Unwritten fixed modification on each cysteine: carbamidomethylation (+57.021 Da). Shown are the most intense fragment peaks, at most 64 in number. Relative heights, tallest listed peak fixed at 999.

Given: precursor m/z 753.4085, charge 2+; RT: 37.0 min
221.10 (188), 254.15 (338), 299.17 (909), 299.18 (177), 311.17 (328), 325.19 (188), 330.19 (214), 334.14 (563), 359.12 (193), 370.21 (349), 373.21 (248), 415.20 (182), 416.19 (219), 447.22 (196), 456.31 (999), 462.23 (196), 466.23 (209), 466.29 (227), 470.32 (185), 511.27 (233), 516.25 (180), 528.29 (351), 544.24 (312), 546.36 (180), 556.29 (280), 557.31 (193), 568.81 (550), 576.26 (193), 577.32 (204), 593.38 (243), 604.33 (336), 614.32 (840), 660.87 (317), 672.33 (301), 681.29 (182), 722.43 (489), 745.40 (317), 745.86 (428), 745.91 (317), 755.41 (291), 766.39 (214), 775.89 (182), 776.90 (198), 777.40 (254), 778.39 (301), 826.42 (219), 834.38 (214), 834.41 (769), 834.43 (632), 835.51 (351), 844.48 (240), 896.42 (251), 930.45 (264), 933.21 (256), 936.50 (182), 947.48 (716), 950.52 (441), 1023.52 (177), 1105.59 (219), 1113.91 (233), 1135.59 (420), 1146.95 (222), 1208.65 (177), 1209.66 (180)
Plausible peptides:
  ANLAWDIEHPIVK, 99%
Modified residues: none; Molecular formula: C70H108N18O19; Calculated mass: 1504.8038 Da; Precursor mass error: -0.9 ppm; Bond coverage: 8 of 12; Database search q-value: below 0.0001; Taxon: Caulobacter vibrioides; Stretches of unproven order: A1-N2, P10-K13
Peak labels:
456.31	y4
299.17	b3
568.81	y9²⁺
722.43	y6
950.52	y8
528.29	a5
835.51	y7
370.21	b4
604.33	y10²⁺
660.87	y11²⁺
556.29	b5
896.42	b8-NH3
593.38	y5
766.39	b7-H2O
415.20	int. WDI

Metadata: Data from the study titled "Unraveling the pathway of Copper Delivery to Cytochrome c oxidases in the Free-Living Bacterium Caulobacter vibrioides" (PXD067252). The sample derives from Caulobacter vibrioides NA1000. Recorded for this sample: strain: NA1000; material: whole cells. Protease: trypsin. Spectra were acquired on timsTOF Pro.